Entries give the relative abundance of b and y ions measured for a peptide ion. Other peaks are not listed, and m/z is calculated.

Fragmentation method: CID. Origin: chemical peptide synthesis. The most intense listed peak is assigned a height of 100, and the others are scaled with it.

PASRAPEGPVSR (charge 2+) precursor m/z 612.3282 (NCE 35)
175.119 2 y1+
256.129 2 b3+
262.151 3 y2+
355.185 1 b7++
371.198 2 y7++
412.230 19 b4+
432.222 7 b9++
458.272 5 y4+
481.756 6 b10++
483.267 9 b5+
484.767 5 y9++
515.294 100 y5+
525.272 2 b11++
528.283 6 y10++
563.802 6 y11++
580.320 15 b6+
644.336 3 y6+
709.363 87 b7+
741.389 38 y7+
766.384 11 b8+
812.426 36 y8+
863.437 1 b9+
962.505 12 b10+
1049.537 9 b11+

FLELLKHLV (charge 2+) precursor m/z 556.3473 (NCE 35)
231.170 11 y2+
248.666 2 y4++
261.160 32 b2+
361.750 2 y6++
368.229 22 y3+
390.202 20 b3+
426.271 24 y7++
441.266 23 b7++
482.813 11 y8++
496.324 24 y4+
497.808 100 b8++
503.286 19 b4+
609.408 23 y5+
616.370 12 b5+
722.492 26 y6+
744.465 3 b6+
851.535 41 y7+
881.524 8 b7+
964.619 1 y8+
994.608 4 b8+

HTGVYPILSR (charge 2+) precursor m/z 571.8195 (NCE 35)
175.119 2 y1+
239.114 36 b2+
262.151 2 y2+
296.135 2 b3+
375.235 3 y3+
395.204 16 b4+
488.319 2 y4+
503.290 6 y9++
558.267 10 b5+
585.372 24 y5+
655.320 2 b6+
748.435 34 y6+
768.404 3 b7+
847.504 8 y7+
881.488 4 b8+
904.525 100 y8+
968.520 1 b9+
1005.573 33 y9+

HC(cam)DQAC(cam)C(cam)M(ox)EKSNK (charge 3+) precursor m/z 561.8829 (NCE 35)
298.097 10 b2+
303.166 2 y5++
348.188 8 y3+
376.684 6 y6++
386.629 5 b6++
413.124 4 b3+
466.644 4 b7++
476.283 8 y4+
536.715 3 y8++
541.182 100 b4+
604.683 2 b9++
605.325 2 y5+
612.219 19 b5+
636.263 7 y10++
693.776 15 y11++
752.361 3 y6+
769.268 14 b12++
772.250 4 b6+
773.791 12 y12++
912.391 5 y7+
932.281 1 b7+
1072.422 1 y8+
1208.359 3 b9+

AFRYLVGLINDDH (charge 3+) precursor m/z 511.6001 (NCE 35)
250.590 2 y4++
271.104 4 y2+
307.132 29 y5++
326.184 4 b5++
363.674 10 y6++
375.719 33 b6++
386.131 8 y3+
392.185 27 y7++
404.229 12 b7++
441.719 10 y8++
460.771 86 b8++
498.261 3 y9++
500.174 94 y4+
517.313 4 b9++
574.335 10 b10++
613.258 100 y5+
631.848 5 b11++
651.361 12 b5+
657.844 3 y11++
689.362 1 b12++
726.342 8 y6+
731.378 1 y12++
750.430 38 b6+
783.363 32 y7+
807.451 16 b7+
882.432 2 y8+
920.535 33 b8+

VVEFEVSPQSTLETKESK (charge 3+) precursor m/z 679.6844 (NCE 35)
199.144 2 b2+
328.187 3 b3+
475.255 1 b4+
604.298 4 b5+
624.328 5 y11++
667.844 14 y12++
703.366 2 b6+
717.378 19 y13++
781.899 17 y14++
855.433 41 y15++
919.955 100 y16++
969.489 4 y17++

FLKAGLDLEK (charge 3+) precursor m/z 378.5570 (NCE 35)
147.113 4 y1+
195.131 1 b3++
252.637 4 y4++
261.160 12 b2+
276.155 4 y2+
309.179 2 y5++
315.702 7 b6++
373.216 2 b7++
389.239 10 y3+
429.758 2 b8++
437.256 100 y8++
460.292 1 b4+
493.798 40 y9++
494.279 21 b9++
504.266 21 y4+
517.313 4 b5+
630.397 3 b6+
674.372 2 y6+
745.409 8 y7+